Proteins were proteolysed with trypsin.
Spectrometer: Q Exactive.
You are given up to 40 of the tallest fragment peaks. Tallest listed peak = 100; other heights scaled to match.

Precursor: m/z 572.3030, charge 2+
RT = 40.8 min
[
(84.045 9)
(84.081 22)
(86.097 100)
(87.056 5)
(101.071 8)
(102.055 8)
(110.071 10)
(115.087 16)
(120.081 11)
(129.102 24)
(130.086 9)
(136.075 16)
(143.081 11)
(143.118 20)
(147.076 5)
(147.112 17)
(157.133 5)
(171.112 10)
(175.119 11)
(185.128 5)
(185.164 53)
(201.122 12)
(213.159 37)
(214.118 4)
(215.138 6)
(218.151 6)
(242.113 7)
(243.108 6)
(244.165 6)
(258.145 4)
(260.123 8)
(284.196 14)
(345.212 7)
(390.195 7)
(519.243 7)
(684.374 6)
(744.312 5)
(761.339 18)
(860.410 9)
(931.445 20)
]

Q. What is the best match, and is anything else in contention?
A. VLAVNQENEK
Conf.: firm, 99%

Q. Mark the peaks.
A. 84.045 = Imm-E-H2O, 84.081 = Imm-K-NH3, 86.097 = Imm-L/I, 87.056 = Imm-N, 101.071 = Imm-Q, 102.055 = Imm-E, 129.102 = y1-H2O, 130.086 = y1-NH3, 143.118 = internal AV-CO, 147.112 = y1, 157.133 = internal LA-CO, 171.112 = internal AV, 185.128 = internal LA, 185.164 = a2, 213.159 = b2, 214.118 = internal VN, 243.108 = internal NQ, 258.145 = y2-H2O, 284.196 = b3, 390.195 = y3, 519.243 = y4, 744.312 = y6-NH3, 761.339 = y6, 860.410 = y7, 931.445 = y8

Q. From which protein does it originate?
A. Actinin alpha 3a (actn3a, Q7SYD3), residues 274 to 283.

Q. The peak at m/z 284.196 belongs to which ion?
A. m/z 284.196 represents b3, namely the first 3 residues (VLA), charge 1+.